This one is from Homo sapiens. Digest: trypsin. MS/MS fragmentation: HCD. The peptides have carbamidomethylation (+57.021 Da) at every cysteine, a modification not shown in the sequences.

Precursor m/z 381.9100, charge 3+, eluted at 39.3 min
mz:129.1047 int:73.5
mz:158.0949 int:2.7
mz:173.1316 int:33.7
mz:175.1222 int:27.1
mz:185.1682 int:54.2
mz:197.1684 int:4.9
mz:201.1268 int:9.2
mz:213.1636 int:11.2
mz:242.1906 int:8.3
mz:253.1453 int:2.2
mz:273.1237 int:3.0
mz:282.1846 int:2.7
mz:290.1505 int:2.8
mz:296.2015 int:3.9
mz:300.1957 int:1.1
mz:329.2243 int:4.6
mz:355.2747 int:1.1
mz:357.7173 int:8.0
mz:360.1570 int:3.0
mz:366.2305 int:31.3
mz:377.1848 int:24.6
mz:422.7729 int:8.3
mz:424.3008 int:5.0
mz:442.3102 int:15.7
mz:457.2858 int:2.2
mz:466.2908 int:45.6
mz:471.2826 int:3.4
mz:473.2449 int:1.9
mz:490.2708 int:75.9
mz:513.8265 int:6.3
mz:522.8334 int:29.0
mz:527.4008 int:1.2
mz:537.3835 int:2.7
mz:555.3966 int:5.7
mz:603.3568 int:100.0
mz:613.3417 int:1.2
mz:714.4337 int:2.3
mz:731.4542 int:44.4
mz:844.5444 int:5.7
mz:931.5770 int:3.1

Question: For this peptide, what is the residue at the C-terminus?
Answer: Arginine (R)

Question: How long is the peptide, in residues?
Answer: 10 residues.

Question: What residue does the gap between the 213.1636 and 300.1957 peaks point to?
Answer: It works out to 87.0321, which fits serine (S) (residue mass 87.0320).

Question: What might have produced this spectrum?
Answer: VLSLKILSDR
Confidence: firm
Also possible: none close

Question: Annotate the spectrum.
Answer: y5 (603.3568) | y4 (490.2708) | a2 (185.1682) | y8++ (466.2908) | y6 (731.4542) | int(LS-CO) (173.1316) | y6++ (366.2305) | y9++ (522.8334) | y1 (175.1222) | y3 (377.1848) | int(LSLK) (442.3102) | b2 (213.1636) | int(LS) (201.1268) | int(LK) (242.1906) | y7++ (422.7729) | y6-NH3++ (357.7173) | y9-H2O++ (513.8265) | y7 (844.5444) | int(SLK) (329.2243) | y8 (931.5770) | y3-NH3 (360.1570) | y2-NH3 (273.1237) | y2 (290.1505) | y1-NH3 (158.0949) | b3-H2O (282.1846) | y6-NH3 (714.4337) | y8-H2O++ (457.2858) | y4-NH3 (473.2449) | b3 (300.1957) | int(LKI) (355.2747)

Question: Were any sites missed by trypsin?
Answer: 1 (after K5).

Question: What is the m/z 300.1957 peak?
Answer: m/z 300.1957 is b3: the first 3 residues (VLS), charge 1+.

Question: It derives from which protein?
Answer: Spindlin-2A (SPIN2A, Q99865), residues 104 to 113; it is shared, with other genes numbering 1.